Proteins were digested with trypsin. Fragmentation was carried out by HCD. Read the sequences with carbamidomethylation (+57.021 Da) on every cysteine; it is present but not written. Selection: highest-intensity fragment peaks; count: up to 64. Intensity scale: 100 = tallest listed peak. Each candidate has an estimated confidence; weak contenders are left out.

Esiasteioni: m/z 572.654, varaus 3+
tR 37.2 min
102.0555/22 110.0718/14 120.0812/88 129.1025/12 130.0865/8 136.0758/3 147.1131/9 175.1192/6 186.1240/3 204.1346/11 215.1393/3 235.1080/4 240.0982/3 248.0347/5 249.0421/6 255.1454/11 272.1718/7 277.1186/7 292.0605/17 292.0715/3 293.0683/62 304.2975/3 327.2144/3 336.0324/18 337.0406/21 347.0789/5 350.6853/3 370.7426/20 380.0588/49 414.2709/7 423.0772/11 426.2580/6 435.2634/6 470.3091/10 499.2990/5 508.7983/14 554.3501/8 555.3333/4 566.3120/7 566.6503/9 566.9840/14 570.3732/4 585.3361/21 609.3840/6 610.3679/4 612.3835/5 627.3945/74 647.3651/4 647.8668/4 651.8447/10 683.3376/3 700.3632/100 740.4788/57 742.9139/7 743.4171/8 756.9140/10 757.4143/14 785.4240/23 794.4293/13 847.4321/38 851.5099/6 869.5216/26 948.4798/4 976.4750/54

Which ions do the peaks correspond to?
147.11 y1 | 204.13 y2 | 414.27 y4 | 570.37 y5 | 627.39 y6 | 740.48 y7 | 370.74 y7^2 | 869.52 y8 | 435.26 y8^2 | 508.80 y9^2 | 566.31 y10^2 | 186.12 b3^2 | 470.31 b4 | 585.34 b5 | 700.36 b6 | 350.69 b6^2 | 847.43 b7 | 976.48 b8 | 651.84 b11^2 | 756.91 b13^2 | 785.42 b14^2 | 129.10 y1-H2O | 130.09 y1-NH3 | 610.37 y6-NH3 | 851.51 y8-H2O | 426.26 y8-H2O^2 | 683.34 b6-NH3 | 948.48 a8 | 566.65 precursor-H2O^3 | 566.98 precursor-NH3^3 | 215.14 LT internal | 277.12 FE internal | 327.21 IGR internal | 102.06 imm. E | 120.08 imm. F | 757.41 b13^2+i

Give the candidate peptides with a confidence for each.
RLTVDDFEIGRPLGK (firm, 99%)

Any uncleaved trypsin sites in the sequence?
missed=1; after R1.